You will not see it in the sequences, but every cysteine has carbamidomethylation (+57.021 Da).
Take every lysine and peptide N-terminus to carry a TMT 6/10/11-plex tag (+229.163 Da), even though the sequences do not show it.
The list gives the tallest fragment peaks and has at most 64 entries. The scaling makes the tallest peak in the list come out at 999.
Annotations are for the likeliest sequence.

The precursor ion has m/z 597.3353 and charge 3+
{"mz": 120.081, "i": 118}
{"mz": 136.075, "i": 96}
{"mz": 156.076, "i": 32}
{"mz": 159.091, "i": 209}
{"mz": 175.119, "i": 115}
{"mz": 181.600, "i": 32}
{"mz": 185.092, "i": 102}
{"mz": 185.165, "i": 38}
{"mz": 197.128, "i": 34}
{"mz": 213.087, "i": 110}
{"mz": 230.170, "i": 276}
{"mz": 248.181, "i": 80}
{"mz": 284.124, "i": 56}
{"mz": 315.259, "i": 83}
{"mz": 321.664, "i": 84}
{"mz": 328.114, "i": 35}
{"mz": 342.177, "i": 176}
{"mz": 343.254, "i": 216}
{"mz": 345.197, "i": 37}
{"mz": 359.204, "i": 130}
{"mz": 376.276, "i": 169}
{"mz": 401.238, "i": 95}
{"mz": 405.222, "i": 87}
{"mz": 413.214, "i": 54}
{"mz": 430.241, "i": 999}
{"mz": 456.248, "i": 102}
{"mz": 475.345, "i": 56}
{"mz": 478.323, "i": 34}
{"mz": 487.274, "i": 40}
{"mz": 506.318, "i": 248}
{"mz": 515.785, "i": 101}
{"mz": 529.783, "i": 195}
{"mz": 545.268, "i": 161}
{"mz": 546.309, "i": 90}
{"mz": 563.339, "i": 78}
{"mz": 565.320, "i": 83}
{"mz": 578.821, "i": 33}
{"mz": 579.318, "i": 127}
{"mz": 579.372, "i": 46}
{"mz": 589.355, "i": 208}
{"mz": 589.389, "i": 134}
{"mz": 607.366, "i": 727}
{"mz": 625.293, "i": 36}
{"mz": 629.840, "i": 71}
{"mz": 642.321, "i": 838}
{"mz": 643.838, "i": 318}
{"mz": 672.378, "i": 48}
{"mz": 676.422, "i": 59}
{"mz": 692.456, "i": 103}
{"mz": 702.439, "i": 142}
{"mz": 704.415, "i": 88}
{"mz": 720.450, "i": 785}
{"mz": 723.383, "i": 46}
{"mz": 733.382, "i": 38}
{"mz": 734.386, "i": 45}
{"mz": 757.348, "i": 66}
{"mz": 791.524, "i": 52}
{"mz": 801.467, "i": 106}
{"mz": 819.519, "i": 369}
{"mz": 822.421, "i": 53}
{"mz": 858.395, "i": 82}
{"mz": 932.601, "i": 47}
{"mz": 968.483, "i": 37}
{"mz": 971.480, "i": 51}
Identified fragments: {"y1": 175.119, "y3": 359.204, "y4": 430.241, "y5": 545.268, "y6": 642.321, "y6^2": 321.664, "y7": 757.348, "y8": 858.395, "y9": 971.480, "b1": 343.254, "b2": 506.318, "b3": 607.366, "b4": 720.450, "b5": 819.519, "b6": 932.601, "y3-NH3": 342.177, "y4-NH3": 413.214, "y6-NH3": 625.293, "b3-H2O": 589.355, "b4-H2O": 702.439, "a1": 315.259, "a2": 478.323, "a3": 579.372, "a4": 692.456, "a5": 791.524, "int. PS": 185.092, "int. DP": 213.087, "int. PDA": 284.124, "int. DPD": 328.114, "immonium Y": 136.075, "tag ion": 230.170}
Match: LYTLVLTDPDAPSR
Assignment confidence: 0.99
Modifications: only the fixed ones
Theoretical neutral mass: 1788.9825 Da
Error: +0.9 ppm
Bond coverage: 12 of 13
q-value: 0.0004
Protein: Phosphatidylethanolamine-binding protein 1 (Pebp1, P31044)
Precursor neutral mass: 1788.984 Da
Order not fixed by the main ion series: P12-S13

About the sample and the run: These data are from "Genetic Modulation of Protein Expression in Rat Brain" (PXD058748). Organism of origin: Rattus norvegicus. Whole brain lysed in urea, Lys-C and trypsin digestion, 11-plex or 16-plex TMT labelling, offline basic reversed-phase fractionation, acidic LC-MS/MS on Orbitrap Fusion. The sample: material: whole brain. The peptides result from digestion with trypsin. Fragment spectra were generated by HCD and measured on Orbitrap Fusion.